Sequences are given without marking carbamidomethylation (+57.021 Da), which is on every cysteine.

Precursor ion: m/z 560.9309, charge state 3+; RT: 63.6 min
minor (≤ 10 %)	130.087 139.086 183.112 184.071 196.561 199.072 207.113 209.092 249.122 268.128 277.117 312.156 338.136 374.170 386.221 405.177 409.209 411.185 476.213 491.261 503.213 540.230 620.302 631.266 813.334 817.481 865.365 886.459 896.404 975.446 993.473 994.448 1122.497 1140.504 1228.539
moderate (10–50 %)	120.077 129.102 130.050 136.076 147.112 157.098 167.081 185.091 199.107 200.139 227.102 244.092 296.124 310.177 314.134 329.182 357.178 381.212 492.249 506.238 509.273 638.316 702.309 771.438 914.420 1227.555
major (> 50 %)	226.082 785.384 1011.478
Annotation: 147.112 [y(1)], 310.177 [y(2)], 381.212 [y(3)], 509.273 [y(4)], 638.316 [y(5)], 785.384 [y(6)], 914.420 [y(7)], 1011.478 [y(8)], 1227.555 [y(10)], 130.050 [b(1)], 244.092 [b(2)], 357.178 [b(3)], 896.404 [b(8)], 129.102 [y(1)-H2O], 130.087 [y(1)-NH3], 491.261 [y(4)-H2O], 492.249 [y(4)-NH3], 620.302 [y(5)-H2O], 993.473 [y(8)-H2O], 994.448 [y(8)-NH3], 226.082 [b(2)-H2O], 329.182 [a(3)], 157.098 [PS-CO internal], 167.081 [PS-H2O internal], 185.091 [PS internal], 199.107 [EP-CO internal], 209.092 [EP-H2O internal], 227.102 [EP internal], 249.122 [EF-CO internal], 277.117 [EF internal], 296.124 [PSE-H2O internal], 314.134 [PSE internal], 374.170 [PEF internal], 405.177 [FEQ internal], 411.185 [PSEP internal], 476.213 [FEQA internal], 503.213 [EPEF internal], 540.230 [PSEPE internal], 702.309 [PEFEQA internal], 136.076 [Imm-Y]
Match: (ac)-SNLPSEPEFEQAYK [very strong]
Modified residues: acetylation on the N-terminus
Molecular formula: C75H109N17O27
Precursor error: +1.8 ppm
Intensity explained: 82%
Bonds covered: 12 of 13
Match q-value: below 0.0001
Organism: Sordaria macrospora
Order not shown by the fragments: S5-E6

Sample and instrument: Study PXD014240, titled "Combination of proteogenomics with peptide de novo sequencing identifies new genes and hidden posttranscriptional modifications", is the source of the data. Taxonomy: Sordaria macrospora. Sample details: strain: R19027 (wild type); genotype: wild type; genome: PRJNA391581; material: mycelium; time: 7 days; medium: BMM liquid medium; method: trypsin digestion, pH 8. Cleavage enzyme: trypsin.